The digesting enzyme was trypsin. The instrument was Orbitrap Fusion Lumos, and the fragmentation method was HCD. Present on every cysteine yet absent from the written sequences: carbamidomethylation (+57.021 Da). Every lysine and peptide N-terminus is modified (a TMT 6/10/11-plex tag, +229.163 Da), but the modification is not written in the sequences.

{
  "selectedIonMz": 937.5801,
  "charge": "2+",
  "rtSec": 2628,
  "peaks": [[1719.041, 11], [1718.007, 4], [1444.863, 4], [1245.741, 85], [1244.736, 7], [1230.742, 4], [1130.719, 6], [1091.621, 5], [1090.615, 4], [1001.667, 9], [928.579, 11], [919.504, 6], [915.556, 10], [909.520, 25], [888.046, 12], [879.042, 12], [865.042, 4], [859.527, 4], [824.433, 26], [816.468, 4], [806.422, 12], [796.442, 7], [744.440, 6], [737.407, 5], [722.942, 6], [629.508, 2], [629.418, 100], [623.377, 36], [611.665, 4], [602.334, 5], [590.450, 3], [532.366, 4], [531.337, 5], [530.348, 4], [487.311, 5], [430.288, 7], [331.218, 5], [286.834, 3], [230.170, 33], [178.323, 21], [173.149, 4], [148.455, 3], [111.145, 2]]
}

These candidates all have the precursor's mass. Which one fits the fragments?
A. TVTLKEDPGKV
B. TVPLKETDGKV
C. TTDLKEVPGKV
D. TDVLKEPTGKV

Result: A, TVTLKEDPGKV. Series b and y, matched ions: 14 for A, 6 for B, 6 for C and 3 for D.

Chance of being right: 99%
Peak annotations: whole tag 230.17; b1 331.22; b2 430.29; internal-KE 487.31; b3 531.34; y3 532.37; internal-KED 602.33; b7++ 623.38; y4 629.42; y9++ 722.94; y5 744.44; b10++ 879.04; precursor-H2O++ 928.58; b5 1001.67; b6 1130.72; y7 1230.74; b7 1245.74; y9 1444.86